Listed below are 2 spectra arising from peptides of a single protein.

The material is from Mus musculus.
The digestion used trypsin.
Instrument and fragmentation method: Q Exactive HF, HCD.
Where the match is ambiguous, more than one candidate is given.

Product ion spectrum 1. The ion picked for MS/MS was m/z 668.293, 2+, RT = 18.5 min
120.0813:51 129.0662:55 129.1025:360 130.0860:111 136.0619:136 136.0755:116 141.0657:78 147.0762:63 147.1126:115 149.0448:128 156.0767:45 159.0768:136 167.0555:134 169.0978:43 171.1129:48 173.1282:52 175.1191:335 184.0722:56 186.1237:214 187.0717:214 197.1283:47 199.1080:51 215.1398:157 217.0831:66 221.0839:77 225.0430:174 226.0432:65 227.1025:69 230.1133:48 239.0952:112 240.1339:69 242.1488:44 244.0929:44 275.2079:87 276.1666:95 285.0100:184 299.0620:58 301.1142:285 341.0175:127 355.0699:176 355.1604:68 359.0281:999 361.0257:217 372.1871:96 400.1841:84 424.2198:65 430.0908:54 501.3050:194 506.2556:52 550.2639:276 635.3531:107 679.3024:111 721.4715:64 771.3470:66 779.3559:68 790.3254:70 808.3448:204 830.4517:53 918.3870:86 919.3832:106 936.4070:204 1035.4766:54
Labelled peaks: 175.1191 [y1] | 301.1142 [b3] | 550.2639 [y4] | 187.0717 [b2] | 808.3448 [y6] | 936.4070 [y7] | 159.0768 [a2] | 136.0755 [Imm-Y] | 679.3024 [y5] | 919.3832 [y7-17] | 372.1871 [a4] | 918.3870 [y7-18] | 400.1841 [b4] | 1035.4766 [y8]
Top candidate: GENVQEEPYDR (0.99)

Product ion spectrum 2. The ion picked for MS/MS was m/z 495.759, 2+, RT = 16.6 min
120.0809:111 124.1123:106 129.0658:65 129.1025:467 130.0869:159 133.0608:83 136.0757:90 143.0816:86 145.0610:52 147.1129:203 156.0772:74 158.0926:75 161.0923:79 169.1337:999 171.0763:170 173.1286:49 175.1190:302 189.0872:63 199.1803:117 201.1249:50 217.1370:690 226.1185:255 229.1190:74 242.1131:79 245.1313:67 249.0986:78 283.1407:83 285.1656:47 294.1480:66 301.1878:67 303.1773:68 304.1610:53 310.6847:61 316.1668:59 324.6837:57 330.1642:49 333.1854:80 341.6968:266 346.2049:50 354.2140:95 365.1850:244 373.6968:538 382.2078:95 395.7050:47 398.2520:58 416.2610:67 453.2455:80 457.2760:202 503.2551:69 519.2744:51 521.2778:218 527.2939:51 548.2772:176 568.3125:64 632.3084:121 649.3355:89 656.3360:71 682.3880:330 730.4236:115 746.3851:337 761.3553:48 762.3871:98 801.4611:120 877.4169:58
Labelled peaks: 217.1370 [a2] | 373.6968 [y7(2+)] | 129.1025 [y1-18] | 746.3851 [y7] | 682.3880 [y7-64] | 341.6968 [y7-64(2+)] | 365.1850 [y3] | 521.2778 [y5] | 147.1129 [y1] | 457.2760 [y5-64] | 130.0869 [y1-17] | 632.3084 [y6-17] | 382.2078 [int. PQGV] | 649.3355 [y6] | 283.1407 [int. PQG] | 453.2455 [int. PQGVA] | 245.1313 [b2] | 301.1878 [y3-64] | 294.1480 [y2]
Top candidate: IMPQGVAM[Oxidation]K (0.99)

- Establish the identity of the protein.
  Na(+)/H(+) exchange regulatory cofactor NHE-RF3 (Pdzk1, Q9JIL4).

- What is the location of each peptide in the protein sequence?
  IMPQGVAMK (163-171), GENVQEEPYDR (428-438).

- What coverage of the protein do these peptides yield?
  The protein has 519 residues and they cover 20 of them (4%).